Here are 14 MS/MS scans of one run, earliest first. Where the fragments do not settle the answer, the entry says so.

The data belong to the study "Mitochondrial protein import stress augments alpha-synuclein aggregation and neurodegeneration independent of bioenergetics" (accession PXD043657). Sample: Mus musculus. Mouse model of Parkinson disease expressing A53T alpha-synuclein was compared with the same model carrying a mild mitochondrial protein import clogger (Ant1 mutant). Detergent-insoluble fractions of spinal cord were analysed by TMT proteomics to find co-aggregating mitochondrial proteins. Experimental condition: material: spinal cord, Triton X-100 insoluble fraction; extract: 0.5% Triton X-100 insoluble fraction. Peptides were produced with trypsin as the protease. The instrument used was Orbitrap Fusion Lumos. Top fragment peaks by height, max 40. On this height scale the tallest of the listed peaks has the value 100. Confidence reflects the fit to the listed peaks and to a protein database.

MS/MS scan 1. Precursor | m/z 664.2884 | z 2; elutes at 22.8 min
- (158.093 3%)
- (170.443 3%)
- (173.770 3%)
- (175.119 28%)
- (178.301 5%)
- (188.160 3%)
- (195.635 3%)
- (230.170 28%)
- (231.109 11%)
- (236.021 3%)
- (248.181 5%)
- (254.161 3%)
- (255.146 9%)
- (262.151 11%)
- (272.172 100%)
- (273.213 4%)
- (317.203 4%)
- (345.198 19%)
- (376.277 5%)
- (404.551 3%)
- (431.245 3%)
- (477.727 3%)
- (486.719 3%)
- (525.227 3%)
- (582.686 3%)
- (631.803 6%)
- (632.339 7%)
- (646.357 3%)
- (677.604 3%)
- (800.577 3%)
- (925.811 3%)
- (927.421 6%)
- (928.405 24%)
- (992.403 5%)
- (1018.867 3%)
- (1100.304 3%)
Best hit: unknown

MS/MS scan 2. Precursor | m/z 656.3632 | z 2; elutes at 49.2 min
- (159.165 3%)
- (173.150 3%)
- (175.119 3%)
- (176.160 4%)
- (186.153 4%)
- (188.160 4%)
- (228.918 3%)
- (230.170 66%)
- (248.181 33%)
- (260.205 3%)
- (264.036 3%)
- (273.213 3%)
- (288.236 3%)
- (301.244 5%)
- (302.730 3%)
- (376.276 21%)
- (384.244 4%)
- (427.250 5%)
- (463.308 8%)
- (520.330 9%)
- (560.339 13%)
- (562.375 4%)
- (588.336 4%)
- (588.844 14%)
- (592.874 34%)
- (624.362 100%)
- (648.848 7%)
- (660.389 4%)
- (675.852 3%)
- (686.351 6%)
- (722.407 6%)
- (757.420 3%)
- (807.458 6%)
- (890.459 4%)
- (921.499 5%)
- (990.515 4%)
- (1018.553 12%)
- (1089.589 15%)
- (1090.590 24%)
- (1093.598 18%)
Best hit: no peptide assigned

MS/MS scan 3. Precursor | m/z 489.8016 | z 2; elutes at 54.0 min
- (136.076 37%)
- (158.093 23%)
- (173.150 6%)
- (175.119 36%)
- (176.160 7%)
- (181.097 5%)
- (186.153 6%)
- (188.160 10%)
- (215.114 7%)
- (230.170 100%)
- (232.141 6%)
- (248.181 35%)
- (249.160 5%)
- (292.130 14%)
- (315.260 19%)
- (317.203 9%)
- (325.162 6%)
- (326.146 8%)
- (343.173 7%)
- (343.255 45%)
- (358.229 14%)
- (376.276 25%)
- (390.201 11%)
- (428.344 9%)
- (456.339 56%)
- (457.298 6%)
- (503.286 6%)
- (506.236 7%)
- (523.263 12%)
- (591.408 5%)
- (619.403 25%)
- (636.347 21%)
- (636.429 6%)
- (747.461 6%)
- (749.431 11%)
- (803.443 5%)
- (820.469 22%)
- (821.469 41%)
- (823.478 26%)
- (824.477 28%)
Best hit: no confident match

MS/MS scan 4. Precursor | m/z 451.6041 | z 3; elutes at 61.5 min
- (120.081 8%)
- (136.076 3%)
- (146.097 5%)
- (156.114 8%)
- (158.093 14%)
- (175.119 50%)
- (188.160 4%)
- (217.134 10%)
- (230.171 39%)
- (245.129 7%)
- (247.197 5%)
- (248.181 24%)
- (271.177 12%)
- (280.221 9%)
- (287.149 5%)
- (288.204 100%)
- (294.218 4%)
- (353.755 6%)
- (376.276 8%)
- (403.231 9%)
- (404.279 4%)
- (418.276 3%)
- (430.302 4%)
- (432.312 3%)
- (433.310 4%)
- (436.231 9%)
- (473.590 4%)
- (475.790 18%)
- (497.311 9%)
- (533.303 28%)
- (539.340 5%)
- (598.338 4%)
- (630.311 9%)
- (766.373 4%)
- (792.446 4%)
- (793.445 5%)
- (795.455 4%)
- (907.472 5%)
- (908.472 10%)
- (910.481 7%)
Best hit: [+229.1629]-K[+229.1629]FTDDLR (confidence 85%)
Peak labels: 175.12 y1; 288.20 y2; 403.23 y3; 766.37 y6; 294.22 b1++; 418.28 b3++; 475.79 b4++; 533.30 b5++; 158.09 y1-NH3; 271.18 y2-NH3; 120.08 imm F; 230.17 tag ion

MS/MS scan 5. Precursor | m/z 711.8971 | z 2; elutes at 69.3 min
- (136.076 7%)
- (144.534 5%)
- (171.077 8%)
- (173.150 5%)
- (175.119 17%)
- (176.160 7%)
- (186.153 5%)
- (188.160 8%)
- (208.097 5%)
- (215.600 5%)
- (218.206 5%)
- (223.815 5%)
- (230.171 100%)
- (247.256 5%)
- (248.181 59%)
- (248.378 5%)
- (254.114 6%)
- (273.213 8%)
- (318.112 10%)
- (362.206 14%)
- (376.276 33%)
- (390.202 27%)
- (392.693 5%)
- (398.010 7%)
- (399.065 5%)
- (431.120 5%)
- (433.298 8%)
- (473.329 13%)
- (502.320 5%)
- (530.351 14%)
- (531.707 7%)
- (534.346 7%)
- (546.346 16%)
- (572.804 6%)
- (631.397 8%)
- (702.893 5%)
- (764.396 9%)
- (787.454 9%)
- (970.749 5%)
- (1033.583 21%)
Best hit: [+229.1629]-C[+57.0215]PTGFTGPK[+229.1629] (confidence 85%)
Peak labels: 376.28 y1; 473.33 y2; 530.35 y3; 631.40 y4; 1033.58 y8; 390.20 b1; 362.21 a1; 702.89 precursor-H2O++; 230.17 tag ion

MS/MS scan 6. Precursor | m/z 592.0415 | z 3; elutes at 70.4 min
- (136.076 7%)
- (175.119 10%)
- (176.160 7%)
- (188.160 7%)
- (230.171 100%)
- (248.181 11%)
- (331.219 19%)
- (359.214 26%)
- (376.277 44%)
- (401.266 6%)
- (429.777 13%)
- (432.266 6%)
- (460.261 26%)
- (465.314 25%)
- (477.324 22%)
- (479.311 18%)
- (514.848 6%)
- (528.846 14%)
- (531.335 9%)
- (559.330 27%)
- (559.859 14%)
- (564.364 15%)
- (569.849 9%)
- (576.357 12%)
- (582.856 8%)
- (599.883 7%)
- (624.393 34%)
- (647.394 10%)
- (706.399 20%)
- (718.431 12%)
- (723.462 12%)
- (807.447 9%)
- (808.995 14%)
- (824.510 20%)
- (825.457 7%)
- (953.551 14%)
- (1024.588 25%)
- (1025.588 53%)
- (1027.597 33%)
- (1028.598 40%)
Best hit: [+229.1629]-EQIK[+229.1629]VLNDK[+229.1629] (confidence 65%)
Peak labels: 376.28 y1; 718.43 y4; 359.21 b1; 479.31 b4++; 528.85 b5++; 331.22 a1; 230.17 tag ion

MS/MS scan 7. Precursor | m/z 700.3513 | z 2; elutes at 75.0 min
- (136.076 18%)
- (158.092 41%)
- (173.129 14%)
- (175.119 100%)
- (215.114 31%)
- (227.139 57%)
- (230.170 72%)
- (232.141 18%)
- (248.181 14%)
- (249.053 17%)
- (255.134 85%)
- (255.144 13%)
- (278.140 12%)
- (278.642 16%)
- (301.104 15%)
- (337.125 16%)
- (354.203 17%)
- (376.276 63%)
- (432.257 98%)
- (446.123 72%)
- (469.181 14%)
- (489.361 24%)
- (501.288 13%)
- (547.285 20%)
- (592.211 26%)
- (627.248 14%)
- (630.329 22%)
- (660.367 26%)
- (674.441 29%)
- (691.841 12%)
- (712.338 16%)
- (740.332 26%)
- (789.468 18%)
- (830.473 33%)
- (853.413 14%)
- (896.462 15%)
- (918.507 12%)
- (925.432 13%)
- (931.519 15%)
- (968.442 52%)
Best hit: unassigned

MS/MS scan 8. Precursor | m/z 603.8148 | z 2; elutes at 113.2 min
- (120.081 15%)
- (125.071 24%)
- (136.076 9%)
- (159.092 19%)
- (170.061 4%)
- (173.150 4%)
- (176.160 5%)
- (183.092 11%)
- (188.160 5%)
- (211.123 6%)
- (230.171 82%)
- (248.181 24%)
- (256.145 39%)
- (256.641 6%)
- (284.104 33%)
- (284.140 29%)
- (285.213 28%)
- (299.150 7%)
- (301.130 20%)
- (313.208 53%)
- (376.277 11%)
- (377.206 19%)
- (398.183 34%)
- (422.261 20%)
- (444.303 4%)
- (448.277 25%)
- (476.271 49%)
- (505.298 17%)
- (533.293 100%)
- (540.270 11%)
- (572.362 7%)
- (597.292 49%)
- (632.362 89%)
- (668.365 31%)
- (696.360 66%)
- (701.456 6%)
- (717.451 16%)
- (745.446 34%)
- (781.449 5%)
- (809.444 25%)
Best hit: no peptide assigned

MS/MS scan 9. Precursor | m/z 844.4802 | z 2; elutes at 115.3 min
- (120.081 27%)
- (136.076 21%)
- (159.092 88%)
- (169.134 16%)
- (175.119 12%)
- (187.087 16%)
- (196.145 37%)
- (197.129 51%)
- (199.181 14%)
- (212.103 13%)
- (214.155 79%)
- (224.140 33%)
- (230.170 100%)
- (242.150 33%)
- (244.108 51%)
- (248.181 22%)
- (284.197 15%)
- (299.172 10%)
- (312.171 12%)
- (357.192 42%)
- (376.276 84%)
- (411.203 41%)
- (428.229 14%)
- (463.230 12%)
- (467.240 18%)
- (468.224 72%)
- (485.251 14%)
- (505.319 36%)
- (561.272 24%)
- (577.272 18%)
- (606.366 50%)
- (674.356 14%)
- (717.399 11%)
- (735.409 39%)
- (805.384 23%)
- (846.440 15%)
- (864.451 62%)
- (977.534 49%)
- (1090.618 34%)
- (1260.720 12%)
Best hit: none found

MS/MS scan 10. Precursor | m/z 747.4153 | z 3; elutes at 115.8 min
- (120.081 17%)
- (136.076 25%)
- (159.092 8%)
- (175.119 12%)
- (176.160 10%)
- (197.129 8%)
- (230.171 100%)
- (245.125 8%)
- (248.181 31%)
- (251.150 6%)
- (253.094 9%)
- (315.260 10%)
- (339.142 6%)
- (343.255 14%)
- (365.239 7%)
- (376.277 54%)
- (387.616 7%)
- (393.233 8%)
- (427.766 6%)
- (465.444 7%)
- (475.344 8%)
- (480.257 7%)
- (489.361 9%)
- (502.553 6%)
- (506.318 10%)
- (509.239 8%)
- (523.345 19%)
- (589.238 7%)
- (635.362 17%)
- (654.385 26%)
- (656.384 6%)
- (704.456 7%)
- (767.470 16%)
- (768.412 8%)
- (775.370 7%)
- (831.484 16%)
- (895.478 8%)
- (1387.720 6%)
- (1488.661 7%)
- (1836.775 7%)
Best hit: [+229.1629]-YIELM[+15.9949]IVNDHLMFK[+229.1629] (confidence 98%)
Peak labels: 376.28 y1; 523.35 y2; 654.39 y3; 767.47 y4; 393.23 b1; 506.32 b2; 635.36 b3; 895.48 b5; 831.48 b5-CH4SO; 365.24 a1; 120.08 imm F; 136.08 imm Y; 230.17 tag ion

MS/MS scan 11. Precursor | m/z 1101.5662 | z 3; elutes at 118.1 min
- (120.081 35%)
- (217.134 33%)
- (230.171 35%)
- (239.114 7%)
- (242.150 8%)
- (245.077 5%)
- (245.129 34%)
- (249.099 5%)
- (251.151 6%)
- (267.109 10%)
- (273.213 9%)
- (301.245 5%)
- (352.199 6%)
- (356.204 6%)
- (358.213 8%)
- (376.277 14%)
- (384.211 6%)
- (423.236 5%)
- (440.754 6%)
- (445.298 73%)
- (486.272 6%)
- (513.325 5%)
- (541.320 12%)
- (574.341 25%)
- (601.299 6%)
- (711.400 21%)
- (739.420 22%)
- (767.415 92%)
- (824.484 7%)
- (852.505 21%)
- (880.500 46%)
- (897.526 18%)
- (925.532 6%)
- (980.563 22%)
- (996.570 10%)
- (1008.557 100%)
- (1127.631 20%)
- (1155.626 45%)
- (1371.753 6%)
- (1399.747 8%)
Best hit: not identified

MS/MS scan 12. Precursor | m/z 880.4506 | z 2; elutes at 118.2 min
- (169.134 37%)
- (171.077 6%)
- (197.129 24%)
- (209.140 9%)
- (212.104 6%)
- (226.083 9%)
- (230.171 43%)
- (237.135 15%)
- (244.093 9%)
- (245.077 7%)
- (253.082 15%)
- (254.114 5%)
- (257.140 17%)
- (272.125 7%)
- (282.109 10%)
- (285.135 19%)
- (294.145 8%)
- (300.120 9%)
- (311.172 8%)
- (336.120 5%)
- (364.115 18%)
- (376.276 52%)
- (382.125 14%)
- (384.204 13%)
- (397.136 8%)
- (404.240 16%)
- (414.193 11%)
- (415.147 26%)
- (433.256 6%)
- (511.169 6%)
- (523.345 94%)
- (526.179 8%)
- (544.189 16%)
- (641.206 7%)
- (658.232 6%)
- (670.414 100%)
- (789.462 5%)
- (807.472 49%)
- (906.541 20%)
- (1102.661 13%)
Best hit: unknown

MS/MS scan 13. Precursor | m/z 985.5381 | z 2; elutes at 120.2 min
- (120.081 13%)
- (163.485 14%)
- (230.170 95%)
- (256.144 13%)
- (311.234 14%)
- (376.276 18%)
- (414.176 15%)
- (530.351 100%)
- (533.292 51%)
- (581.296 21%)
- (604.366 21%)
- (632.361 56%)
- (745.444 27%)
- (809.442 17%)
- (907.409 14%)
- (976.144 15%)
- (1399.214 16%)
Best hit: unassigned

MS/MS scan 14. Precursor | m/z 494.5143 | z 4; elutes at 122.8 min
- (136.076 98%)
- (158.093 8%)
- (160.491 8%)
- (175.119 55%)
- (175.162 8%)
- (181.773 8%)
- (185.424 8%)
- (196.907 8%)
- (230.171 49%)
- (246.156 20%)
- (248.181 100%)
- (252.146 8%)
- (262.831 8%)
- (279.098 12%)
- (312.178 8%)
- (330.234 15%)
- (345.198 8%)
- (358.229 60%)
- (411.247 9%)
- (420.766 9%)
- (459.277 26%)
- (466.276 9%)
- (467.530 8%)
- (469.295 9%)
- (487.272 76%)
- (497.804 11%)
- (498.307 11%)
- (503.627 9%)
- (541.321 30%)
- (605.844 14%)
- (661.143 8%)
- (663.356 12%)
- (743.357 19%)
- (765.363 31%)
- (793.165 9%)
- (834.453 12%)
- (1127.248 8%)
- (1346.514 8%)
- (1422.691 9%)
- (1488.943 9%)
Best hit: unidentified